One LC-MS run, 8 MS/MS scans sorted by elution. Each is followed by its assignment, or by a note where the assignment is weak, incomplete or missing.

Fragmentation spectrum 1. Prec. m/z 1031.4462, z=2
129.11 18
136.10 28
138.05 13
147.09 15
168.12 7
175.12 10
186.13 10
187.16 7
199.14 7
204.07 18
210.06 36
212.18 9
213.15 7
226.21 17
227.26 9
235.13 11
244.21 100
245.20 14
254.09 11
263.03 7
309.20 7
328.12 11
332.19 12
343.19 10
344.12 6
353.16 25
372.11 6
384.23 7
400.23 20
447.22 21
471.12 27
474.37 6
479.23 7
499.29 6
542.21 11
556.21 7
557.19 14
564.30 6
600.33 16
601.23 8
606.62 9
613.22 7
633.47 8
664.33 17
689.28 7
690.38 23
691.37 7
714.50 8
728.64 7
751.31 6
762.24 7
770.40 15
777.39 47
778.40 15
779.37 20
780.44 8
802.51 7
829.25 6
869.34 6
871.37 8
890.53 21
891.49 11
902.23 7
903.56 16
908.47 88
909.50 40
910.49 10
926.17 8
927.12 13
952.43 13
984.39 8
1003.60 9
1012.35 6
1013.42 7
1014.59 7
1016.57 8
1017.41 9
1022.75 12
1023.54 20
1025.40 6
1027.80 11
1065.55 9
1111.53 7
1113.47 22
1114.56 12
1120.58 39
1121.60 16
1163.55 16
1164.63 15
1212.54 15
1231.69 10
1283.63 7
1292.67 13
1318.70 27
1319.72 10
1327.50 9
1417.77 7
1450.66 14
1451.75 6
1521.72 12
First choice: DFSEDQGYPDPPNPCPVGK
Est. probability: 0.99
Calculated mass: 2060.8786 Da
From protein: Neuroendocrine protein 7B2 (SCG5, P05408)
Residues: 106-124
Residues whose order the peaks leave open: D1-F2, S3-E4, D5-G7, P14-C15, P16-V17
Fragment matches: 147.09 y1, 204.07 y2, 400.23 y4, 600.33 y6, 714.50 y7, 908.47 y9, 1023.54 y10, 1120.58 y11, 1283.63 y12, 263.03 b2, 479.23 b4, 779.37 b7, 129.11 y1-H2O, 186.13 y2-H2O, 1450.66 y14-H2O, 332.19 b3-H2O, 762.24 b7-NH3, 235.13 a2, 751.31 a7, 1022.75 p-H2O++, 136.10 imm(Y), 601.23 y6 isotope, 780.44 b7 isotope, 909.50 y9 isotope, 1121.60 y11 isotope

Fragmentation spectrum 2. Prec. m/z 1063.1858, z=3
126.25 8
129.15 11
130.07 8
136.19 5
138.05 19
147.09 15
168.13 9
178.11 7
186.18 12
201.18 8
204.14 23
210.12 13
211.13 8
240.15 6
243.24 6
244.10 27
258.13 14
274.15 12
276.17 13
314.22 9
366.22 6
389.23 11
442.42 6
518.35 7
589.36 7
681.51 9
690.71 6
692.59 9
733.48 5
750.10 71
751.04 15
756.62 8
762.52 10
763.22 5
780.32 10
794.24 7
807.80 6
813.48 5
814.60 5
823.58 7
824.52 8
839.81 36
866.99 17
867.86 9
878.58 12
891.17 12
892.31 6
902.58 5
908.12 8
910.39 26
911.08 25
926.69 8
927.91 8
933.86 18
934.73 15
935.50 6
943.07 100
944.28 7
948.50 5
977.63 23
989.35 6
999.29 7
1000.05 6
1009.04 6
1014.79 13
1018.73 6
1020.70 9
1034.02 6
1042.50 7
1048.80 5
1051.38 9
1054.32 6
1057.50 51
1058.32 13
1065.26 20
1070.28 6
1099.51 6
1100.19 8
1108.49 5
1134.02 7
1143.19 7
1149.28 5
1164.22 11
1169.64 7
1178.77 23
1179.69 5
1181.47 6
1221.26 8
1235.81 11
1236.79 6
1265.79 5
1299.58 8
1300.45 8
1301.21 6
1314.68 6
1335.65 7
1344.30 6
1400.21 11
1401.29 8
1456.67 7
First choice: KEEEGSANRRPEDQELESLSAIEAELEK with an M+1 precursor
Est. probability: 0.85
Calculated mass: 3185.5324 Da
From protein: Chromogranin-A (CHGA, P10645)
Residues: 419-446
Residues whose order the peaks leave open: K1-E2, E3-A7, N8-E12, Q14-E15, L16-L19, I22-E23
Fragment matches: 147.09 y1, 276.17 y2, 389.23 y3, 518.35 y4, 589.36 y5, 258.13 b2, 366.22 b7++, 692.59 b12++, 750.10 b13++, 878.58 b15++, 1099.51 b19++, 1143.19 b20++, 762.52 b20+++, 1178.77 b21++, 866.99 b23+++, 129.15 y1-H2O, 240.15 b2-H2O

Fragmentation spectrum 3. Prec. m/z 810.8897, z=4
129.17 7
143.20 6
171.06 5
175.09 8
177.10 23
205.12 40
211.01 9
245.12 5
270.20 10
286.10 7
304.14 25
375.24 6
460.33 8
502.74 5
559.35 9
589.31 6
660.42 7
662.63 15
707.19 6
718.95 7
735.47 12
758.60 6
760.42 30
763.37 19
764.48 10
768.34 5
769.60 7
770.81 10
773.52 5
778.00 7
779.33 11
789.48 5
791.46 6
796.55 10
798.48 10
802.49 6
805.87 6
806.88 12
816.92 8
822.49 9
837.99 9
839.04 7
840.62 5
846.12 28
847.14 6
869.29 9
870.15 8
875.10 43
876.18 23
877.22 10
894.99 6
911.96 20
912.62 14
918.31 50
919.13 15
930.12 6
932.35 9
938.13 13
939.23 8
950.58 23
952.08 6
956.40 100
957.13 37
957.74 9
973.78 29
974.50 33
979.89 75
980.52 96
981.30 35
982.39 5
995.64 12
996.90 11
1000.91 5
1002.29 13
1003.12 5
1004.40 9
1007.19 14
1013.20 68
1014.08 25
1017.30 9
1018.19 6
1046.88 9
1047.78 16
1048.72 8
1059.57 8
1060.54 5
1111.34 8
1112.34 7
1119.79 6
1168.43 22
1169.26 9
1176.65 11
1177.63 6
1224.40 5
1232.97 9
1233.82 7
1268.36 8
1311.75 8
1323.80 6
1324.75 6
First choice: TCVADESAENCDKSLHTLFGDKLCTVATLR
Est. probability: 0.99
Calculated mass: 3239.5261 Da
From protein: Albumin (ALB, P02768)
Residues: 76-105
Residues whose order the peaks leave open: T1-C2, D5-E6, D12-K13, S14-L15, T17-L18, K22-L23, A27-L29
Fragment matches: 175.09 y1, 460.33 y4, 559.35 y5, 660.42 y6, 763.37 y7, 1004.40 y9, 502.74 y9++, 1119.79 y10, 1176.65 y11, 1323.80 y12, 769.60 y14++, 837.99 y15++, 938.13 y17++, 1059.57 y19++, 1111.34 y20++, 1168.43 y21++, 779.33 y21+++, 1232.97 y22++, 1268.36 y23++, 846.12 y23+++, 1311.75 y24++, 875.10 y24+++, 956.40 y26+++, 979.89 y27+++, 1013.20 y28+++, 205.12 b2, 304.14 b3, 375.24 b4, 270.20 y2-H2O, 286.10 b3-H2O, 177.10 a2, 662.63 y12++ or y18-H2O+++, 1002.29 y18++ or b10-H2O, 764.48 y7 isotope, 1177.63 y11 isotope

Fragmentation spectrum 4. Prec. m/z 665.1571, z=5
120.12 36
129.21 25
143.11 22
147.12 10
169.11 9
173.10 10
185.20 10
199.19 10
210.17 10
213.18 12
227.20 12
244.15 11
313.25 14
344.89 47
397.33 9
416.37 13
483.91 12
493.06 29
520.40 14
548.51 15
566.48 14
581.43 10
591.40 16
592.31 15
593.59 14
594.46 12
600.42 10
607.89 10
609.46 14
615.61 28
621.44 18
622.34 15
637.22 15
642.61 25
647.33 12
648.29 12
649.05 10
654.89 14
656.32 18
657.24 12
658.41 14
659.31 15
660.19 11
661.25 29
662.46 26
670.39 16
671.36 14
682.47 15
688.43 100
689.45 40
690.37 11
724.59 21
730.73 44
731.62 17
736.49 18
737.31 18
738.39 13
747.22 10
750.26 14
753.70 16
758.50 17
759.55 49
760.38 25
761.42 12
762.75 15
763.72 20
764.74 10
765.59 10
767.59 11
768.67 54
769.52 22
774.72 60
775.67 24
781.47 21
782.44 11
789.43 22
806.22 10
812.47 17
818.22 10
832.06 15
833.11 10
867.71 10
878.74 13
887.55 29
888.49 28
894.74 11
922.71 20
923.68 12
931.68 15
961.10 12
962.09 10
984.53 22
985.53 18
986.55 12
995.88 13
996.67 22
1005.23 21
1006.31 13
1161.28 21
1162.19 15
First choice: EC(cam)SKLPLRITYYHLSFPTNIQAPAVVFR with an M+1 precursor
Est. probability: 0.35
Alternative assignments: EC(cam)SKLPLRITYYHLSFPTNIQ(deam)APAVVFR (prob. 0.30); EC(cam)SKLPLRITYYHLSFPTN(deam)IQAPAVVFR (prob. 0.10); EC(cam)SKLPLR(cit)ITYYHLSFPTNIQAPAVVFR (prob. 0.05)
From protein: Isoform C of Fibulin-1 (FBLN1, P23142-4)
Residues: 578-605
Fragment matches for the leading candidate: 520.40 y4, 591.40 y5, 688.43 y6, 344.89 y6++, 759.55 y7, 887.55 y8, 984.53 b8, 931.68 b15++, 1005.23 b16++, 1161.28 b19++, 120.12 imm(F), 689.45 y6 isotope, 760.38 y7 isotope

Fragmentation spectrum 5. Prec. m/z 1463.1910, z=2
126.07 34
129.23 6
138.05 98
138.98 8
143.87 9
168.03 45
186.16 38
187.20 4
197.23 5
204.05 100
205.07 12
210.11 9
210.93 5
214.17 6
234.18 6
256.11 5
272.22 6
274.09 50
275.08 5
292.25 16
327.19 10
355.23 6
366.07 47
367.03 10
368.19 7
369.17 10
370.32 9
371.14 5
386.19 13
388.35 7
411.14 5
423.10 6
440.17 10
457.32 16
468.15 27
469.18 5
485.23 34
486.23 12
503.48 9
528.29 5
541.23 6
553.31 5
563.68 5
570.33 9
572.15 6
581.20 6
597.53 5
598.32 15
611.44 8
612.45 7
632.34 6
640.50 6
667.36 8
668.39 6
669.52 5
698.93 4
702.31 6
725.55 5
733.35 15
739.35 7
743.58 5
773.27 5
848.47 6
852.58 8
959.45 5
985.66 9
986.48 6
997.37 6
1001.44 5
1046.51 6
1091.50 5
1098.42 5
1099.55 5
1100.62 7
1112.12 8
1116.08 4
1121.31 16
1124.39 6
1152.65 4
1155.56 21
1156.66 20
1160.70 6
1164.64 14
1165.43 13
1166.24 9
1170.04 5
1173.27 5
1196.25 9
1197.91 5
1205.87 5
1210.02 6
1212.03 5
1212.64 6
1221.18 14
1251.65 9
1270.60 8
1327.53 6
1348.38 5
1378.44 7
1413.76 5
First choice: N(deam)GVNVISGPIFDYDYDGLHDTEDKIK
Est. probability: 0.90
Calculated mass: 2924.3716 Da
From protein: Autotaxin (ENPP2, Q13822)
Residues: 729-754
Residues whose order the peaks leave open: N1-V3, G8-F11, D12-Y15, K24-K26
Fragment matches: 388.35 y3, 503.48 y4, 632.34 y5, 733.35 y6, 848.47 y7, 985.66 y8, 1098.42 y9, 1155.56 y10, 1270.60 y11, 1121.31 y19++, 1164.64 y20++, 1221.18 y21++, 272.22 b3, 386.19 b4, 485.23 b5, 598.32 b6, 1099.55 b11, 369.17 b4-NH3, 468.15 b5-NH3, 581.20 b6-NH3, 667.36 b7-H2O, 457.32 a5, 570.33 a6, 469.18 b5-NH3 isotope, 486.23 b5 isotope, 986.48 y8 isotope

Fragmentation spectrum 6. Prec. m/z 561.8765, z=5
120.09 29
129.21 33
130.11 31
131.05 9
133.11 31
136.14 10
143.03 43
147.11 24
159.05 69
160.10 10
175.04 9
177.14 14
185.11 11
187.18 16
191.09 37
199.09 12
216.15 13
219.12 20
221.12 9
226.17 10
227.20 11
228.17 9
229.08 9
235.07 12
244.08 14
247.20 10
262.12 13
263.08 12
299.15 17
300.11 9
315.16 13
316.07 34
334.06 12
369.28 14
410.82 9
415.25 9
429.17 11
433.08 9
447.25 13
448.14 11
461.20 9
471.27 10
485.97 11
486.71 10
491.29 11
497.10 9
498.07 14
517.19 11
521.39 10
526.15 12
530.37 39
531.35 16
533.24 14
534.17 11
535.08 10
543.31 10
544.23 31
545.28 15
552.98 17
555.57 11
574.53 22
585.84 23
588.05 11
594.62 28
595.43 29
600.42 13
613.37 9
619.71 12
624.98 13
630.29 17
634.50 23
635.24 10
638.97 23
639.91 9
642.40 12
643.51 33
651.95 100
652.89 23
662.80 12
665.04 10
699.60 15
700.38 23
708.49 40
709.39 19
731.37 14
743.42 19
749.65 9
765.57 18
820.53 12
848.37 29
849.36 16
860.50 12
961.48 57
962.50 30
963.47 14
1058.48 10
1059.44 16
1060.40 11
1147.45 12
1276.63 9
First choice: LMATQMTAAGLGPGVEQTKQ(deam)C(cam)KEEPK with an M+1 precursor
Est. probability: 0.25
Alternative assignments: LMATQ(deam)MTAAGLGPGVEQ(deam)TKQC(cam)KEEPK (prob. 0.20); LMATQ(deam)MTAAGLGPGVEQTKQ(deam)C(cam)KEEPK (prob. 0.05)
Fragment matches for the leading candidate: 147.11 y1, 244.08 y2, 630.29 y5, 1276.63 y10, 638.97 y10++, 316.07 b3, 848.37 b8, 700.38 b15++, 129.21 y1-H2O, 226.17 y2-H2O, 613.37 y5-NH3 or b13-H2O++, 849.36 b8 isotope

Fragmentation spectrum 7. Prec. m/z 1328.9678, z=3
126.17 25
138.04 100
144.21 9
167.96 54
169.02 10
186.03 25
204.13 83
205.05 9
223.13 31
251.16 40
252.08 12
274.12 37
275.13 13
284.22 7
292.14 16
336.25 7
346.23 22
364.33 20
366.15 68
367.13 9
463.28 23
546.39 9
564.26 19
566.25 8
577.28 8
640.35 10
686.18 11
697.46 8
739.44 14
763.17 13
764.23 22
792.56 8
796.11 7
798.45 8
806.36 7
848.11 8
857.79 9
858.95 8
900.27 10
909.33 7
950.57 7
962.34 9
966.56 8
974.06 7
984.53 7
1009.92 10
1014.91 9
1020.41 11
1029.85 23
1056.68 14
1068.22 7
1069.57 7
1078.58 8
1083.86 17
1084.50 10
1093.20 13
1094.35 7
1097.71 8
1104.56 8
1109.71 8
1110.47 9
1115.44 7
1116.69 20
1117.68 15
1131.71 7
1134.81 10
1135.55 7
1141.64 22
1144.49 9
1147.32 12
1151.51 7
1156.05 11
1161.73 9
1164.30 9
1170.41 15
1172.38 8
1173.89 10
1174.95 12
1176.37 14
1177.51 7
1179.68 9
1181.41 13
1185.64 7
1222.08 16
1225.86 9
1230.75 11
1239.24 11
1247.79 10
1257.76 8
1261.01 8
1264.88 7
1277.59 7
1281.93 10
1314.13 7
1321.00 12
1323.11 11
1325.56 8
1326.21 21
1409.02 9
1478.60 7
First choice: HLIVTPSGC(cam)GEQNMIGMTPTVIAVHYLDETEQWEK with an M+1 precursor
Est. probability: 0.25
Alternative assignments: HLIVTPSGC(cam)GEQNMIGMTPTVIAVHYLDETEQ(deam)WEK (prob. 0.20); HLIVTPSGC(cam)GEQN(deam)MIGMTPTVIAVHYLDETEQWEK (prob. 0.10)
Fragment matches for the leading candidate: 739.44 y11++, 1029.85 y17++, 764.23 y19+++, 1230.75 y21++, 251.16 b2, 126.17 b2++, 364.33 b3, 463.28 b4, 564.26 b5, 1151.51 b11, 640.35 b12++, 697.46 b13++, 763.17 b14++, 848.11 b16++, 346.23 b3-H2O, 546.39 b5-H2O, 223.13 a2, 336.25 a3

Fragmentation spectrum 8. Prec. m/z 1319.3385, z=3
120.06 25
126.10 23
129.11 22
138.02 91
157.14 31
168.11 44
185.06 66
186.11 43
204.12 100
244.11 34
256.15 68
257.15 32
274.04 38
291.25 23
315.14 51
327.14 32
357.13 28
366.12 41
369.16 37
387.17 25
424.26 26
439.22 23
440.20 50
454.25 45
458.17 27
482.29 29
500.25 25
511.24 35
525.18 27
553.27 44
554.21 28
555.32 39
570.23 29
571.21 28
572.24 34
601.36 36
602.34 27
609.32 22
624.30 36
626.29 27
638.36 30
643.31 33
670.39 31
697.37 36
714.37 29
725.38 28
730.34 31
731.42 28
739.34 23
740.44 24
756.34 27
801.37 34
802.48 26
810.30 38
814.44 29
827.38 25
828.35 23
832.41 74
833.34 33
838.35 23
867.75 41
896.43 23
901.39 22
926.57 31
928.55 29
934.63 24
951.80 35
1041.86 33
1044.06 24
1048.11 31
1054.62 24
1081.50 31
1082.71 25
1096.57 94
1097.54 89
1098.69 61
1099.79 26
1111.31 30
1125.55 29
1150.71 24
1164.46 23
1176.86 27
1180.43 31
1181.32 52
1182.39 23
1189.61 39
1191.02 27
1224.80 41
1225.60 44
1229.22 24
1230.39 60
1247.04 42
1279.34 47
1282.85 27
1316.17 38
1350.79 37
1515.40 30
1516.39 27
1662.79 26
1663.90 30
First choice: AIAANEADAVTLDAGLVYDAYLAPN(deam)NLKPVVAEFYGSK with an M+1 precursor
Est. probability: 0.50
Alternative assignments: AIAANEADAVTLDAGLVYDAYLAPNN(deam)LKPVVAEFYGSK with an M+1 precursor (prob. 0.40)
From protein: Serotransferrin (TF, P02787)
Residues: 70-107
Fragment matches for the leading candidate: 291.25 y3, 454.25 y4, 601.36 y5, 730.34 y6, 801.37 y7, 500.25 y9++, 1096.57 y10, 1224.80 y11, 1663.90 y15, 832.41 y15++, 1041.86 y19++, 1180.43 y21++, 1230.39 y22++, 1350.79 y25++, 1515.40 y28++, 185.06 b2, 256.15 b3, 327.14 b4, 570.23 b6, 756.34 b8, 827.38 b9, 926.57 b10, 1054.62 b21++, 1111.31 b22++, 129.11 y1-H2O, 424.26 b5-NH3, 553.27 b6-NH3, 624.30 b7-NH3, 739.34 b8-NH3, 928.55 b19-H2O++, 157.14 a2, 120.06 imm(F)

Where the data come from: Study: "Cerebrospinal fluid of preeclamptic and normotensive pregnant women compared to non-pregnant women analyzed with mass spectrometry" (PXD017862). Taxon: Homo sapiens. The sample: material: cerebrospinal fluid. Digested with trypsin. These are HCD spectra acquired on Orbitrap Fusion Lumos. Fragments were measured at unit resolution, so match them within 0.5 m/z.